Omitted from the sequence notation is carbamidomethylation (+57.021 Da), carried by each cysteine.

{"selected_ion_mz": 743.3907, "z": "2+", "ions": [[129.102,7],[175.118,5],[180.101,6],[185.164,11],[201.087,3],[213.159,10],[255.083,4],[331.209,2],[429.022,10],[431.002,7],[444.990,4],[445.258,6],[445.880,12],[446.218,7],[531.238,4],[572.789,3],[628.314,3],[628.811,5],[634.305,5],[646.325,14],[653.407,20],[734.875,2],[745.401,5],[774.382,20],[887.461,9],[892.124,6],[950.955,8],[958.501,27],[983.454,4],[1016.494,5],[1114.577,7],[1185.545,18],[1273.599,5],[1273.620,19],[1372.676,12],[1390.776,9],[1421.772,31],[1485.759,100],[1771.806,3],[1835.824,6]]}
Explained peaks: 175.118 [y1], 185.164 [a2], 213.159 [b2], 331.209 [y3], 572.789 [y10^2], 628.314 [y11-18^2], 653.407 [y6], 734.875 [precursor-17^2], 1273.620 [y11], 1372.676 [y12], 1485.759 [precursor]
Possible identities:
1. IVEQDTM[Oxidation]PPKGVR - 99%
Mods: oxidation on M7; Precursor error: +0.8 ppm; Bond coverage: 6 of 12; Order taken from the database: Q4-M7, P8-K10, G11-V12

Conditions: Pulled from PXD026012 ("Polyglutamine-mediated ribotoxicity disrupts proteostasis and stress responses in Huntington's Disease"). The study's record names Homo sapiens and Mus musculus. Sample details: method: HCD, Orbitrap MS/MS peak list (MaxQuant). The proteins were cleaved with trypsin. These are deconvoluted peaks, so an ion of higher charge, the precursor included, can appear at its 1+ m/z.